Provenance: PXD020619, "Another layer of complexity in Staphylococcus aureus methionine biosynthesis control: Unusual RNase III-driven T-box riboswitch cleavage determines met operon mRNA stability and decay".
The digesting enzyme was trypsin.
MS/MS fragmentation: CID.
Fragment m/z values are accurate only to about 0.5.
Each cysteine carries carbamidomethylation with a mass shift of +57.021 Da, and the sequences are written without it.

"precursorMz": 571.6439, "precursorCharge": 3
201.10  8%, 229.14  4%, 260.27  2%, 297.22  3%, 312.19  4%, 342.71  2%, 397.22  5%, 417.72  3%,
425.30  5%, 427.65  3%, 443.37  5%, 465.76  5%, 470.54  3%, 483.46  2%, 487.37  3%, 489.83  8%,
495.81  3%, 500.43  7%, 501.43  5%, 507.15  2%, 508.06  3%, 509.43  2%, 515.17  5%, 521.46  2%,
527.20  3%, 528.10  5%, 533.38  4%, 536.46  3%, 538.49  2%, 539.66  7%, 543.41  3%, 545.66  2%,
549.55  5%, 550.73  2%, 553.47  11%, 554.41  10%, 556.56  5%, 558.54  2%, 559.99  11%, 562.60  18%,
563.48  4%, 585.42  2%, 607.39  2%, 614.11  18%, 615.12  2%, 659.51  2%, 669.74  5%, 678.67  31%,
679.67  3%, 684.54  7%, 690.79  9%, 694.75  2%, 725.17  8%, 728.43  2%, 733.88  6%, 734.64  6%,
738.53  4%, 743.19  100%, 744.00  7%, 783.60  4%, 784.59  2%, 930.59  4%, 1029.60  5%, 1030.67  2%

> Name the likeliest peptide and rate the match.
DIEEATDRVIAGPAKK - very high, 99%

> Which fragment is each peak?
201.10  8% [?], 229.14  4% [b2], 260.27  2% [?], 297.22  3% [?], 312.19  4% [?], 342.71  2% [?], 397.22  5% [?], 417.72  3% [?],
425.30  5% [?], 427.65  3% [?], 443.37  5% [y4], 465.76  5% [?], 470.54  3% [y9++], 483.46  2% [?], 487.37  3% [b4], 489.83  8% [y14-H2O+++],
495.81  3% [?], 500.43  7% [y5], 501.43  5% [?], 507.15  2% [?], 508.06  3% [?], 509.43  2% [?], 515.17  5% [?], 521.46  2% [?],
527.20  3% [?], 528.10  5% [?], 533.38  4% [?], 536.46  3% [?], 538.49  2% [?], 539.66  7% [?], 543.41  3% [?], 545.66  2% [?],
549.55  5% [?], 550.73  2% [?], 553.47  11% [y6-H2O], 554.41  10% [?], 556.56  5% [?], 558.54  2% [?], 559.99  11% [?], 562.60  18% [?],
563.48  4% [?], 585.42  2% [?], 607.39  2% [b11++], 614.11  18% [y12++], 615.12  2% [?], 659.51  2% [b6], 669.74  5% [?], 678.67  31% [y13++],
679.67  3% [?], 684.54  7% [?], 690.79  9% [?], 694.75  2% [?], 725.17  8% [?], 728.43  2% [?], 733.88  6% [?], 734.64  6% [?],
738.53  4% [?], 743.19  100% [y14++], 744.00  7% [?], 783.60  4% [y8], 784.59  2% [y8 13C], 930.59  4% [b8], 1029.60  5% [b9], 1030.67  2% [b9 13C]

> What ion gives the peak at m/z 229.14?
You are looking at b2 at m/z 229.14, which corresponds to the first 2 residues (DI), charge 1+.

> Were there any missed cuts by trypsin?
2 left uncut: after R8 and K15.